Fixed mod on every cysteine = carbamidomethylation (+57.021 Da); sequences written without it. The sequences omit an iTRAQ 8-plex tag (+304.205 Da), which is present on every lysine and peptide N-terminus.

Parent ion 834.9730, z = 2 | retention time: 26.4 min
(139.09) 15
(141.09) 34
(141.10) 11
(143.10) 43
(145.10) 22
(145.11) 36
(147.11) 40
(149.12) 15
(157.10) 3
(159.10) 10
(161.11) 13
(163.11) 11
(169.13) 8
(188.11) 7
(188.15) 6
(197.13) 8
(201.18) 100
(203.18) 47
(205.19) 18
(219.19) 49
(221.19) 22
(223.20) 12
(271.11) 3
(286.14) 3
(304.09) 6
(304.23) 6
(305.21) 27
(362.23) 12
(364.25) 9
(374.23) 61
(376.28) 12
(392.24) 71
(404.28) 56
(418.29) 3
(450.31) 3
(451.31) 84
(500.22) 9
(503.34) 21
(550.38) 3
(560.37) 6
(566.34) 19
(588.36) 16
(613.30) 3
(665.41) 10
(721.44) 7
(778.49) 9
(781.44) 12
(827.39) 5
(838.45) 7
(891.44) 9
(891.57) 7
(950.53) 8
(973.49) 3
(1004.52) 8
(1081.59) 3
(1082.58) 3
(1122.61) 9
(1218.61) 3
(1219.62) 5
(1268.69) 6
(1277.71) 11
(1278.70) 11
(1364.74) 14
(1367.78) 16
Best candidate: SPVMGDLVDK, near certain, 99%
Modified residues: only the fixed ones
Share of listed intensity explained: 28%
Bond coverage: 7 of 9
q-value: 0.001
Observed mass: 1667.931 Da
Interpreted peaks:
* 286.14 = int GDL
* 304.09 = int MGD
* 305.21 = intact tag
* 364.25 = a1
* 392.24 = b1
* 451.31 = y1
* 500.22 = int PVMGD
* 560.37 = a3
* 566.34 = y2
* 588.36 = b3
* 613.30 = int PVMGDL
* 665.41 = y3
* 778.49 = y4
* 891.44 = b6
* 950.53 = y6
* 1004.52 = b7
* 1081.59 = y7
* 1218.61 = b9
* 1277.71 = y9

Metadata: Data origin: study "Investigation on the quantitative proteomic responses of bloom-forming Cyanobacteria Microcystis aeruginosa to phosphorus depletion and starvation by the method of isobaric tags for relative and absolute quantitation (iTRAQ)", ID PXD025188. Sample organism: Microcystis aeruginosa. The study asks how phosphorus limitation changes the proteome of the bloom-forming cyanobacterium Microcystis aeruginosa FACHB-905 and its microcystin production. Cultures were grown for 7 days at 5.4, 0.054 or 0 mg/L phosphorus, and biological replicates were combined in one 8-plex iTRAQ experiment. The runs are the 15 SCX fractions of that single labelled mixture. Experimental condition: strain: FACHB-905; material: cells; medium: BG-11 with varied phosphorus; time: 7 days; mixed conditions: phosphorus 5.4 mg/L (2 replicates), 0.054 mg/L (3 replicates), 0 mg/L (3 replicates); fraction: SCX fraction 6. Peptides were produced with trypsin as the protease. Spectra from Q Exactive HF, fragmentation method HCD.